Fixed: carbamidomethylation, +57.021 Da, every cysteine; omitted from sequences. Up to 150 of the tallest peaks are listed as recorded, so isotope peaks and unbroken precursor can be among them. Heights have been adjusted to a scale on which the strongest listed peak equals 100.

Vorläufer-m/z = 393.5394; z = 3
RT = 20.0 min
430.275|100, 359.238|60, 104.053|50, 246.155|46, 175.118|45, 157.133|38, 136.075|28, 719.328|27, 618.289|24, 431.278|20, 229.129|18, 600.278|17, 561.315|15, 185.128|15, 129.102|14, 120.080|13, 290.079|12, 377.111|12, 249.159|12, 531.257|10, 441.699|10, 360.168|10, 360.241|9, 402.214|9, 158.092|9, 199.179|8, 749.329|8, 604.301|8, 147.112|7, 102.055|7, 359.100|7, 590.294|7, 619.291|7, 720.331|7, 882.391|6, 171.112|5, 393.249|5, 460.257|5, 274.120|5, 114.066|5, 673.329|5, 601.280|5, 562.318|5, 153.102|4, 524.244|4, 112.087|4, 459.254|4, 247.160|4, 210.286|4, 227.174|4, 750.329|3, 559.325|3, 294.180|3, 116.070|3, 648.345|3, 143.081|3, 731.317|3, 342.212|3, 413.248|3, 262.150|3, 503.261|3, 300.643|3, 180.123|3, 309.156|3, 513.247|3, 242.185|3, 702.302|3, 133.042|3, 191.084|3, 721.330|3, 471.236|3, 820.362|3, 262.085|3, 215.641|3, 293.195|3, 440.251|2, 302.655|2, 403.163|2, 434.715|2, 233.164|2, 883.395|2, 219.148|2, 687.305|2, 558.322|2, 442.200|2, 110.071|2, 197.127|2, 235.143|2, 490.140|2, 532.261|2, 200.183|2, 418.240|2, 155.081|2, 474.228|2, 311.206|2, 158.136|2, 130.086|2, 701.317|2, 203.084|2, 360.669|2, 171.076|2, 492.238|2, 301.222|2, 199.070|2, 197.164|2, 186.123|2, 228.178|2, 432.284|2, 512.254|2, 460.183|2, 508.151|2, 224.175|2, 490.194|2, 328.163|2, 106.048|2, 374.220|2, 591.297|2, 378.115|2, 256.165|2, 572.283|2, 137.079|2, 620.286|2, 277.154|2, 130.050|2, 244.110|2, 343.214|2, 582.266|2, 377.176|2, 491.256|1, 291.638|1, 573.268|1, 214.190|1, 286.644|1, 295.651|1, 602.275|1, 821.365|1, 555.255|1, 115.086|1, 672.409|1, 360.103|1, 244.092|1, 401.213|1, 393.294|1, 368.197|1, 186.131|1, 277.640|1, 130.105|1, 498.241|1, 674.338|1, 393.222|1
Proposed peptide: KLCESMAIAR (0.99)
Modifications: only the fixed ones; Elemental formula: C48H87N15O15S2; Calculated monoisotopic mass: 1177.5947 Da; Matched intensity: 66%; From protein: Uncharacterized protein LOC116290139 (LOC116290139, A0A6P8H980); Position in protein: 288-297; Precursor neutral mass: 1177.596 Da; Order taken from the database: K1-L2
Marked peaks:
- 175.118: y1 +R
- 246.155: y2 +A
- 359.238: y3 +I
- 180.123: y3^2
- 430.275: y4 +A
- 215.641: y4^2
- 561.315: y5 +M
- 648.345: y6 +S
- 242.185: b2 +KL
- 402.214: b3 +C
- 531.257: b4 +E
- 618.289: b5 +S
- 749.329: b6 +M
- 820.362: b7 +A
- 158.092: y1-NH3
- 229.129: y2-NH3
- 342.212: y3-NH3
- 413.248: y4-NH3
- 224.175: b2-H2O
- 513.247: b4-H2O
- 600.278: b5-H2O
- 300.643: b5-H2O^2
- 731.317: b6-H2O
- 214.190: a2
- 374.220: a3
- 503.261: a4
- 590.294: a5
- 721.330: a6
- 157.133: int AI-CO
- 185.128: int AI
- 203.084: int MA
- 256.165: int AIA
- 262.085: int CE-CO
- 274.120: int LC
- 290.079: int CE
- 359.100: int CES-H2O
- 377.111: int CES
- 403.163: int LCE
- 490.194: int LCES
- 508.151: int CESM
- 102.055: immonium E
- 104.053: immonium M
- 112.087: immonium R-NH3
- 133.042: immonium C(cam)
- 158.136: int AI-CO isotope
- 186.131: int AI isotope
- 247.160: y2 isotope
- 343.214: y3-NH3 isotope
- 360.103: int CES-H2O isotope
- 360.241: y3 isotope
- 378.115: int CES isotope
- 431.278: y4 isotope
- 432.284: y4 2nd isotope
- 532.261: b4 isotope
- 562.318: y5 isotope
- 591.297: a5 isotope
- 601.280: b5-H2O isotope
- 619.291: b5 isotope
- 750.329: b6 isotope
- 821.365: b7 isotope

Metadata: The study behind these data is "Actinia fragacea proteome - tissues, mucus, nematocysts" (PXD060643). The sample derives from Actinia fragacea. The proteins had been digested by trypsin. Instrument for these spectra: Q Exactive HF.